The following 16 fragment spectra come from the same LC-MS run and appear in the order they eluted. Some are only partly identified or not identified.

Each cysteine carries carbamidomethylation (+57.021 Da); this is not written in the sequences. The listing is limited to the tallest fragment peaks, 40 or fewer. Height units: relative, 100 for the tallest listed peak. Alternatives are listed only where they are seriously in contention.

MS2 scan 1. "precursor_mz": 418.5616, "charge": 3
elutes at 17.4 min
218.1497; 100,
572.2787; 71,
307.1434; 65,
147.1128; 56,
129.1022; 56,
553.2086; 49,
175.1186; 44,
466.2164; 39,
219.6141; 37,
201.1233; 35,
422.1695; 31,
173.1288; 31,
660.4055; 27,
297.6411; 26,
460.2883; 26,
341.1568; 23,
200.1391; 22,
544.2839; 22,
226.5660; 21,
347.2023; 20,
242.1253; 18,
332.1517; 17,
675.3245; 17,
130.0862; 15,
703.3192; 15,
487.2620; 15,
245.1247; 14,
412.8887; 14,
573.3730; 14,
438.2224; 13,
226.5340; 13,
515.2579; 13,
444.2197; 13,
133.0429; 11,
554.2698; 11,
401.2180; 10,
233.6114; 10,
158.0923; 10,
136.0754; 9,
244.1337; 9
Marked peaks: y1 +R 175.1186, y3 +AT 347.2023, y4 +I 460.2883, y5 +L 573.3730, y6 +S 660.4055, b4 466.2164, b4^2 233.6114, b5^2 +Q 297.6411, b6^2 +S 341.1568, y1-NH3 158.0923, b6-H2O^2 332.1517, a4 438.2224, parent-NH3^3 412.8887
Proposed sequence: RDGHQSLIATR
ID confidence: 0.99

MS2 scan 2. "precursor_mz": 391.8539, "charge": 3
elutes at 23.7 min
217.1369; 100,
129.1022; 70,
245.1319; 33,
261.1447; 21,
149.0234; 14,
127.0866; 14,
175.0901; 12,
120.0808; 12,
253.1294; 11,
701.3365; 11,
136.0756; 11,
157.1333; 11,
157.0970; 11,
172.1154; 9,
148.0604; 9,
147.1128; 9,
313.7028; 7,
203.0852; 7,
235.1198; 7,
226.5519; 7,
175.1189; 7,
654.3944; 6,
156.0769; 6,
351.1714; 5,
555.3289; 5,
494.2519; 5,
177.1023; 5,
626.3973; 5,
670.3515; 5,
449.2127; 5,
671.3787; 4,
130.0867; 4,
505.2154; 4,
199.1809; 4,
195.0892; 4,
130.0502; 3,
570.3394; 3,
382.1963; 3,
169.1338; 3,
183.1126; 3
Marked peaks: y1 +H 156.0769, y2 +P 253.1294, y4 +DH 505.2154, y6 +PV 701.3365, y6^2 351.1714, b2 +GV 157.0970, y2-H2O 235.1198, a2 129.1022, internal PVDH 449.2127
Proposed sequence: GVAMNPVDHPH
ID confidence: 0.80

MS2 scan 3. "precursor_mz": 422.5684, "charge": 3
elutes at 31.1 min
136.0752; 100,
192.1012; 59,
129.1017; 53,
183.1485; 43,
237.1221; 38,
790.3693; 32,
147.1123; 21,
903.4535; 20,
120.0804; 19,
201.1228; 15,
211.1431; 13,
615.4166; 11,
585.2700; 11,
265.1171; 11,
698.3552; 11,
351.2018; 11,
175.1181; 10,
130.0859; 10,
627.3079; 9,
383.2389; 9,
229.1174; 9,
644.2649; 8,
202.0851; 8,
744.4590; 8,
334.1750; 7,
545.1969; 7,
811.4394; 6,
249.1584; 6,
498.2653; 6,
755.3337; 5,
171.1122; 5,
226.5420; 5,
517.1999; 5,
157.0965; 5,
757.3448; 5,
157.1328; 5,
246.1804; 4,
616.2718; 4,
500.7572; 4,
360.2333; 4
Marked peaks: y1 +R 175.1181, y5 585.2700, y6 +I 698.3552, y7 +I 811.4394, b2 +GV 157.0965, a2 129.1017
Proposed sequence: GVQAVIIGHSER
ID confidence: 0.55

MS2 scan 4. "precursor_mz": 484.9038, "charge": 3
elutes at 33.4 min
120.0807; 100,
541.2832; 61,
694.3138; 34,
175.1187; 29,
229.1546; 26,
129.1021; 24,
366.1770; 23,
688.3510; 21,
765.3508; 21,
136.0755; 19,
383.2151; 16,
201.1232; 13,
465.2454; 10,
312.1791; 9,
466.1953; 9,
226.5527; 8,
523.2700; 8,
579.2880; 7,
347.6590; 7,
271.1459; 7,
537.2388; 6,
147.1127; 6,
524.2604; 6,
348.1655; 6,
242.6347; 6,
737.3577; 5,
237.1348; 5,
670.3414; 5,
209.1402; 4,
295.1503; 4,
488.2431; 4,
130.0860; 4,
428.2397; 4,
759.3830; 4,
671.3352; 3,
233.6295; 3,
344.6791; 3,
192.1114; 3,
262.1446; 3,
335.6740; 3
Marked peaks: y1 +R 175.1187, y2 +H 312.1791, y3 +A 383.2151, y3^2 192.1114, y4^2 +T 242.6347, y5 +G 541.2832, y5^2 271.1459, y6 +F 688.3510, y6^2 344.6791, y7 +A 759.3830, b3 +DIH 366.1770, b4 +V 465.2454, b5 +N 579.2880, b6 +D 694.3138, b6^2 347.6590, b7 +A 765.3508, y2-NH3 295.1503, y4-H2O^2 233.6295, y5-H2O 523.2700, y5-NH3 524.2604, y6-H2O 670.3414, y6-H2O^2 335.6740, b3-H2O 348.1655, a2 201.1232, a7 737.3577, internal HV-CO 209.1402, internal HV 237.1348, imm(F) 120.0807
Proposed sequence: DIHVNDAFGTAHR
ID confidence: 0.99

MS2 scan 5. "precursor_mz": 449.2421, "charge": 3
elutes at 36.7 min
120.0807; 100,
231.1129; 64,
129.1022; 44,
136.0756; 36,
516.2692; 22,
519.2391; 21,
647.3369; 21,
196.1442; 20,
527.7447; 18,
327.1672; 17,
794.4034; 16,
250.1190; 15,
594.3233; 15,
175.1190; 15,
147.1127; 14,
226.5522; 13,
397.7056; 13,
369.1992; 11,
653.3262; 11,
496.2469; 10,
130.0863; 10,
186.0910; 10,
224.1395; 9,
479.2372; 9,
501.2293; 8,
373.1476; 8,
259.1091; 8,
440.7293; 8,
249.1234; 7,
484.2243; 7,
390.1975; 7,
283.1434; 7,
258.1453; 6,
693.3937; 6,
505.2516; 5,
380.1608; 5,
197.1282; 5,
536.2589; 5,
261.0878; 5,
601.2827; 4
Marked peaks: y1 +R 175.1190, y3 +GH 369.1992, y4 +F 516.2692, y5 +H 653.3262, y5^2 327.1672, y8^2 +AGV 440.7293, y9^2 +E(-h2o) 496.2469, b6 594.3233, b7 +V 693.3937, b2-H2O 224.1395, imm(F) 120.0807
Proposed sequence: QLLE(-h2o)AGVHFGHR
ID confidence: 0.85

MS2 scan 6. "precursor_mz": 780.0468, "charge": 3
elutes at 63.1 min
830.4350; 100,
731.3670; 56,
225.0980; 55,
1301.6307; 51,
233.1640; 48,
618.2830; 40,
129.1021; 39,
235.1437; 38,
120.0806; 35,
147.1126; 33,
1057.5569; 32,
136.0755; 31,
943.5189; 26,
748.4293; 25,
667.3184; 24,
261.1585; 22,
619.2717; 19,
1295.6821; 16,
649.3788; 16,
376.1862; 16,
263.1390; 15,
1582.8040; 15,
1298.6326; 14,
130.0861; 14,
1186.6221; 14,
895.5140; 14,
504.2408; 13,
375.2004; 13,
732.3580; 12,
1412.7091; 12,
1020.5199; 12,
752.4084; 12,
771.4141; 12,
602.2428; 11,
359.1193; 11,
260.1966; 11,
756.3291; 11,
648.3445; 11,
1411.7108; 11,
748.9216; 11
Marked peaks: y5 649.3788, y7 +FV 895.5140, y13 1582.8040, b2 +SH 225.0980, b7 756.3291, imm(F) 120.0806
Proposed sequence: SHPADFTPVCTTEFVAFQKR
ID confidence: 0.60

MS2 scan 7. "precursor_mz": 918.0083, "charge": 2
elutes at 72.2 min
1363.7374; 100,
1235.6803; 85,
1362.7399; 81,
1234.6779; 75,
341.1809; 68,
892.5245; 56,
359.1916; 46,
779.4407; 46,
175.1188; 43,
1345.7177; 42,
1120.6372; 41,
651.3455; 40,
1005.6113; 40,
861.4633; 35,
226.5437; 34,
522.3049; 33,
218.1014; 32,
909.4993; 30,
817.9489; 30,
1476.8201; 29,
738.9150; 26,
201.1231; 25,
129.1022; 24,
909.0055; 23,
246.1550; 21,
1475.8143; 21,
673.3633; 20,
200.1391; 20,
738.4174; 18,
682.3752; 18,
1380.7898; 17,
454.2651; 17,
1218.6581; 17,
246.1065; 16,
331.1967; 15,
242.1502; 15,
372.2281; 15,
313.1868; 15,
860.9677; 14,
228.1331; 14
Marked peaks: y1 +R 175.1188, y2 +A 246.1550, y4 +YI 522.3049, y5 +E 651.3455, y6 +K 779.4407, y7 +L 892.5245, y8 +I 1005.6113, y9 +D 1120.6372, y10 +N 1234.6779, y11 +Q 1362.7399, y12 +I 1475.8143, y12^2 738.4174, y15^2 +SGT 860.9677, b2 +LS 201.1231, b4 +GT 359.1916, y11-NH3 1345.7177, y11-NH3^2 673.3633, b4-H2O 341.1809, b5-H2O 454.2651, a4 331.1967, internal IQ 242.1502, internal SGT 246.1065, y12^2 13C 738.9150, y15^2 13C 861.4633, y10 13C 1235.6803, y11 13C 1363.7374, y12 13C 1476.8201
Proposed sequence: LSGTIQNDILKEYIAR picked at isotope +1
ID confidence: 0.99

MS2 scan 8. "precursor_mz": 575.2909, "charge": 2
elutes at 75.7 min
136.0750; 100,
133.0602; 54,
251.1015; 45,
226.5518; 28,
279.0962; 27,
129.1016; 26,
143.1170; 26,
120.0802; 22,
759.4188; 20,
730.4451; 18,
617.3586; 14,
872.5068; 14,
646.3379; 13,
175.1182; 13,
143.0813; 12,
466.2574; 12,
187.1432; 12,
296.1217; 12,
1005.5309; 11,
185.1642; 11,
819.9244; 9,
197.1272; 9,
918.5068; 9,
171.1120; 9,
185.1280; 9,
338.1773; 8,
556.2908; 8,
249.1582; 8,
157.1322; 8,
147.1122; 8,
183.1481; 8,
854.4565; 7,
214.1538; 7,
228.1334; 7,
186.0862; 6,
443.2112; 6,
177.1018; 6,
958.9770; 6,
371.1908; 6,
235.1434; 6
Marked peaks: y1 +N 133.0602, y2 +Y 296.1217, b2 +LA 185.1280, b4 +EE 443.2112, b5 +L 556.2908, b8 +LNA 854.4565, y2-NH3 279.0962, a2 157.1322, imm(Y) 136.0750
Proposed sequence: LAEELLNAYN
ID confidence: 0.99

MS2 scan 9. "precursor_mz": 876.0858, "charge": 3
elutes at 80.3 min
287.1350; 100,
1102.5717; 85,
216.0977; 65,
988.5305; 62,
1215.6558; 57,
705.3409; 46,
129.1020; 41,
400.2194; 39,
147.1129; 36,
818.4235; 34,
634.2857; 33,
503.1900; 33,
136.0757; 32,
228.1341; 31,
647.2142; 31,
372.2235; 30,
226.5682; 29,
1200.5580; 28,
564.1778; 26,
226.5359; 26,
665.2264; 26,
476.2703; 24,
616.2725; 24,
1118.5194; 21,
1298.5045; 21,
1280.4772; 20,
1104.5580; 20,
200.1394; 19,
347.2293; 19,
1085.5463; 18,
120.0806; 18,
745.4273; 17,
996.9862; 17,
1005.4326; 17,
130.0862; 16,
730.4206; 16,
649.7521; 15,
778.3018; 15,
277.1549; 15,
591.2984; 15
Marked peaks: y1 +K 147.1129, y3 +TV 347.2293, y4 +E 476.2703, y5 +D 591.2984, y6 +N 705.3409, y7 +L 818.4235, y9 +LG 988.5305, y10 +N 1102.5717, y11 +L 1215.6558, y18^2 996.9862, b3 +SGA 216.0977, b4 +A 287.1350, b5 +I 400.2194, b7 +SM(ox) 634.2857, b13 1298.5045, y1-H2O 129.1020, y1-NH3 130.0862, y10-NH3 1085.5463, b7-H2O 616.2725, a5 372.2235, internal LN-CO 200.1394, internal LN 228.1341, internal PGMM(diox)D 564.1778, internal PGMM(diox)DT 665.2264
Proposed sequence: SGAAISM(ox)PGMM(diox)DTILNLGLNDETVK
ID confidence: 0.45
Close rivals: SGAAISM(ox)PGM(diox)MDTILNLGLNDETVK (0.40)

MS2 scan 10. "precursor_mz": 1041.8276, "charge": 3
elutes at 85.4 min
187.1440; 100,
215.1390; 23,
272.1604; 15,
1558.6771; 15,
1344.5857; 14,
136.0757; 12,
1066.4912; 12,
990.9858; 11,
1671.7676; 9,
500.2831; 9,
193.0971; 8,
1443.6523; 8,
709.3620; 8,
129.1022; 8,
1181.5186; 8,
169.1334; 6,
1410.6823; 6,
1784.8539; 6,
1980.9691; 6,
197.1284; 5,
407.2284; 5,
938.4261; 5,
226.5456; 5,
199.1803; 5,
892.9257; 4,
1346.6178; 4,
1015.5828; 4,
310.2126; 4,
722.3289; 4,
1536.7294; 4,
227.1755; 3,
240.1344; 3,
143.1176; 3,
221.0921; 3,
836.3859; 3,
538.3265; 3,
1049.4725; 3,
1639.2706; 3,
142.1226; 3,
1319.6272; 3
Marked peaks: y4 500.2831, y23^2 1319.6272, b2 +II 227.1755, a2 199.1803, imm(Y) 136.0757
Proposed sequence: IIEEKGEGAYDEMISLLEKEDDDPEVR picked at isotope +1
ID confidence: 0.55

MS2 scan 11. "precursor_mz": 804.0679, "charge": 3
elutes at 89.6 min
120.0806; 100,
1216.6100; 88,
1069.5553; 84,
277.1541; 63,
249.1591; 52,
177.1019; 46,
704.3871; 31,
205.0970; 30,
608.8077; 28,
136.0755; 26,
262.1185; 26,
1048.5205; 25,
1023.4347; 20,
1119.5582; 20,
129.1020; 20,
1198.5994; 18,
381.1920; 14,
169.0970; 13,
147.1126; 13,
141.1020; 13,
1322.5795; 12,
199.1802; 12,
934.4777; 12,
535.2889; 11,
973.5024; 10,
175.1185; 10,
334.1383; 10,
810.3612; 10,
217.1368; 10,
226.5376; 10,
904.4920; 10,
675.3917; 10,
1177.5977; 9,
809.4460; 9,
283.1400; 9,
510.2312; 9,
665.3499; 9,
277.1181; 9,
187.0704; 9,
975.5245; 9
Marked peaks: y1 +K 147.1126, y9 904.4920, y10 +A 975.5245, b9 1023.4347, b12 +IAD 1322.5795, y1-H2O 129.1020, imm(F) 120.0806
Proposed sequence: RSGETEDTFIADLAVATNAGMIK
ID confidence: 0.60

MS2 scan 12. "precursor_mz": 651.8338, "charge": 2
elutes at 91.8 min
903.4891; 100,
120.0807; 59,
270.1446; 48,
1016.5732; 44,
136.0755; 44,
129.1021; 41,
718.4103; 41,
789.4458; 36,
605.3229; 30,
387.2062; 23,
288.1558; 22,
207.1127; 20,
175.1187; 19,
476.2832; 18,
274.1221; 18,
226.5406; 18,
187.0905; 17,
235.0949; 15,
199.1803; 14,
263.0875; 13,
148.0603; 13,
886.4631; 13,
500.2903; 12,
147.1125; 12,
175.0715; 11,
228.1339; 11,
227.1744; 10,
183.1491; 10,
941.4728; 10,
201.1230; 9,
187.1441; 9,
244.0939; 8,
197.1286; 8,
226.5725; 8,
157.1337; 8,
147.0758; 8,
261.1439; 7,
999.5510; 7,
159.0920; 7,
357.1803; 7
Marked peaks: y1 +E 148.0603, y2 +L 261.1439, b2 +LC 274.1221, b3 +I 387.2062, b4 +I 500.2903
Proposed sequence: LCIIIGENELE
ID confidence: 0.85

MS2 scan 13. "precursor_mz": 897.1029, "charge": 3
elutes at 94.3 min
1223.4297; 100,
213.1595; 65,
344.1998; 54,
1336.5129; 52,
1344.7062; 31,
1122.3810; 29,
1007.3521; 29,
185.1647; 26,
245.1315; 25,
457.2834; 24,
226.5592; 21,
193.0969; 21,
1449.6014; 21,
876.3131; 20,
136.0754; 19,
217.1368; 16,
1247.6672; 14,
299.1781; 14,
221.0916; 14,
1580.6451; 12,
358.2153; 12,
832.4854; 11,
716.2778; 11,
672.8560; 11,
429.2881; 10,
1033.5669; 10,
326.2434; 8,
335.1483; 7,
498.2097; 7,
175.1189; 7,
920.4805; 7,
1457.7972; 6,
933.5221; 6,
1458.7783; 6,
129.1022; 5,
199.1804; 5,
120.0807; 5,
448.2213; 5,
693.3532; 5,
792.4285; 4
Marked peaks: y6 832.4854, y7 +T 933.5221, y10 +ANE 1247.6672, y11 +P 1344.7062, y11^2 672.8560, y12 +L 1457.7972, b2 +GY 221.0916, y1-H2O 129.1022, a2 193.0969, imm(F) 120.0807, imm(Y) 136.0754
Proposed sequence: GYTGEDGFELYLPANETPFVWRK
ID confidence: 0.90

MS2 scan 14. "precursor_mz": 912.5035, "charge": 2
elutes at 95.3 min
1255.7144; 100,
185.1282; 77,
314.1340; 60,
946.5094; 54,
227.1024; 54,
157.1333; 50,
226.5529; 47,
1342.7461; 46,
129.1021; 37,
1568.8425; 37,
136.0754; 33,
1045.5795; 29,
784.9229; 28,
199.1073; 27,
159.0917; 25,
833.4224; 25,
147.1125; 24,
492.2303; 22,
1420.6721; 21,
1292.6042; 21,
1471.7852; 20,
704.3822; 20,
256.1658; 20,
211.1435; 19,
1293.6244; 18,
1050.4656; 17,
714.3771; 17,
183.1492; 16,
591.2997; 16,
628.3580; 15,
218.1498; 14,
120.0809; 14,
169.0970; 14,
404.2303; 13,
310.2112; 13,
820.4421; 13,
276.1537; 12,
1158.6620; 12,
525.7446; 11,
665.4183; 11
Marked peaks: y1 +K 147.1125, y2 +E 276.1537, y4 +TD 492.2303, y5 +V 591.2997, y6 +L 704.3822, y7 +E 833.4224, y8 +L 946.5094, y9 +V 1045.5795, y10 +L 1158.6620, y11 +P 1255.7144, y11^2 628.3580, y12 +S 1342.7461, y13 +E 1471.7852, y14 +P 1568.8425, y14^2 784.9229, y15^2 +A 820.4421, b2 +AI 185.1282, b3 +A 256.1658, y1-H2O 129.1021, a2 157.1333, internal AP 169.0970, internal PL-CO 183.1492, internal PE-CO 199.1073, internal PL 211.1435, internal PE 227.1024, internal PLV 310.2112, internal PES 314.1340, internal PLVLEL 665.4183
Proposed sequence: AIAPESPLVLELVTDEK
ID confidence: 0.99

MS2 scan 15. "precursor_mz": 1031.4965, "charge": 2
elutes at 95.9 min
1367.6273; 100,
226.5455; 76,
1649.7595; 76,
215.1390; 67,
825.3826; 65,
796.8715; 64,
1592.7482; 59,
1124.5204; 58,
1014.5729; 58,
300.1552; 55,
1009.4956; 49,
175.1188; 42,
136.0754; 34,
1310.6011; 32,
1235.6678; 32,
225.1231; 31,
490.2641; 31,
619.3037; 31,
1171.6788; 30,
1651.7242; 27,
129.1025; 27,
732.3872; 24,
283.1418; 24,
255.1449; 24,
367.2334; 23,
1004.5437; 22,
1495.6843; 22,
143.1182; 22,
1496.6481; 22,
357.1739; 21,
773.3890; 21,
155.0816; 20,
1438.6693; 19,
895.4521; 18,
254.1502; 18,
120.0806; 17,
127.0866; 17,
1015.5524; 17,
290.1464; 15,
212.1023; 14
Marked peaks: y1 +R 175.1188, y2 +N(deam) 290.1464, y4 +SI 490.2641, y5 +E 619.3037, y6 +I 732.3872, y7 +Y 895.4521, y8 +N 1009.4956, y9 +D 1124.5204, y10 +W 1310.6011, y11 +G 1367.6273, y12 +A 1438.6693, y13 +G 1495.6843, y14 +P 1592.7482, y14^2 796.8715, y15 +G 1649.7595, y15^2 825.3826, b3 +ELG 300.1552, b2-H2O 225.1231, a2 215.1390, internal GP-CO 127.0866, internal GP 155.0816, internal GPG 212.1023, internal GPGA 283.1418, imm(Y) 136.0754
Proposed sequence: ELGIGPGAGWDNYIESIN(deam)R
ID confidence: 0.99

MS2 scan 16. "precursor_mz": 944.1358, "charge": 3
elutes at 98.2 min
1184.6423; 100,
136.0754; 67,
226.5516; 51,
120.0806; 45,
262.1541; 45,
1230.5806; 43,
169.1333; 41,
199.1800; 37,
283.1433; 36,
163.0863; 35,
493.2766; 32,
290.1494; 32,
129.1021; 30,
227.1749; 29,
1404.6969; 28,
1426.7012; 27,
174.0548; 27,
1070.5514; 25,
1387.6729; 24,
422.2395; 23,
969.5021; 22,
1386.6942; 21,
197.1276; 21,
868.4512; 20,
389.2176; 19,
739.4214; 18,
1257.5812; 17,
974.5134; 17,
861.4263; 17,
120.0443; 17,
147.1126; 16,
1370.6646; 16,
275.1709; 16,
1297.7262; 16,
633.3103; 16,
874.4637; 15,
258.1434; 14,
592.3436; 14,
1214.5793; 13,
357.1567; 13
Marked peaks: y1 +K 147.1126, y2 +Q 275.1709, y3 +F 422.2395, y4 +A 493.2766, y5 +V 592.3436, y7 +EF 868.4512, y8 +T 969.5021, y9 +T 1070.5514, y10 +C 1230.5806, y12 +PV 1426.7012, b2 +W(kyn)V 290.1494, b3 +V 389.2176, b12 1404.6969, y1-H2O 129.1021, y2-NH3 258.1434, b12-H2O 1386.6942, a1 163.0863, a2 262.1541, internal PV-CO 169.1333, internal PV 197.1276, internal PVC 357.1567, imm(F) 120.0806
Proposed sequence: W(kyn)VVLFSHPADFTPVCTTEFVAFQK
ID confidence: 0.90

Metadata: In terms of species, the sample is from Fervidobacterium pennivorans DSM 9078. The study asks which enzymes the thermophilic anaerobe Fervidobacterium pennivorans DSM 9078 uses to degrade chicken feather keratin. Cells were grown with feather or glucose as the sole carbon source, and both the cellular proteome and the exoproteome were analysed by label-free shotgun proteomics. Conditions of this sample: strain: DSM 9078; genome: CP003260. Proteolysis was carried out with trypsin. Tandem mass spectra were obtained on Orbitrap Exploris 480.